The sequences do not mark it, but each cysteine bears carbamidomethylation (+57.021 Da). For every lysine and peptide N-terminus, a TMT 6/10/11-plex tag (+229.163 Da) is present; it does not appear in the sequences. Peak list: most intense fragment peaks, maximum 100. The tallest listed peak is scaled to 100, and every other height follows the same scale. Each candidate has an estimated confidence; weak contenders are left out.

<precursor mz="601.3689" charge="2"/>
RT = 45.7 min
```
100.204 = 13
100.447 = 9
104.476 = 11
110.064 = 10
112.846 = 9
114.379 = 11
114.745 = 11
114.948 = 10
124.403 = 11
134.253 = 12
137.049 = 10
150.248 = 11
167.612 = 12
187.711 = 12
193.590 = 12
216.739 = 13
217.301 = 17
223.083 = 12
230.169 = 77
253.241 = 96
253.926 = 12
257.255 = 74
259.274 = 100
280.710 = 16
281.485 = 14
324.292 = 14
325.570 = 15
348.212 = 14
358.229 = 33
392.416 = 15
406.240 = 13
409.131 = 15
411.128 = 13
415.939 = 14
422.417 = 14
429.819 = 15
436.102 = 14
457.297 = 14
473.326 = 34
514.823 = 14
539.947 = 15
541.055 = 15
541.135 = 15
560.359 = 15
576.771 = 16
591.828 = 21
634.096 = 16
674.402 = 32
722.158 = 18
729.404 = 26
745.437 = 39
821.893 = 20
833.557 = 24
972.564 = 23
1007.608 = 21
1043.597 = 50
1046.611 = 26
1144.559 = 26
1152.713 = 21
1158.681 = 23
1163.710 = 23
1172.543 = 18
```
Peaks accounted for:
| m/z | ion |
|---|---|
| 473.326 | y2 +PK |
| 560.359 | y3 +S |
| 674.402 | y4 +N |
| 745.437 | y5 +A |
| 358.229 | b1 +Q |
| 457.297 | b2 +V |
| 729.404 | b5 +ANS |
| 230.169 | whole tag |
Sequences that fit:
#1 QVANSPK - fairly confident
Formula: C47[13C]8H94N12[15N]2O15; Theoretical neutral mass: 1200.7232 Da; Error: +0.0 ppm; Taxon: Mytilus galloprovincialis; Precursor neutral mass: 1200.723 Da; Residues whose order the peaks leave open: P6-K7

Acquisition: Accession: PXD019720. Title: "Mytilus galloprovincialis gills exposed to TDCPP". Organism of origin: Mytilus galloprovincialis. Protein digestion was performed with trypsin. MS/MS acquired on LTQ Orbitrap Elite.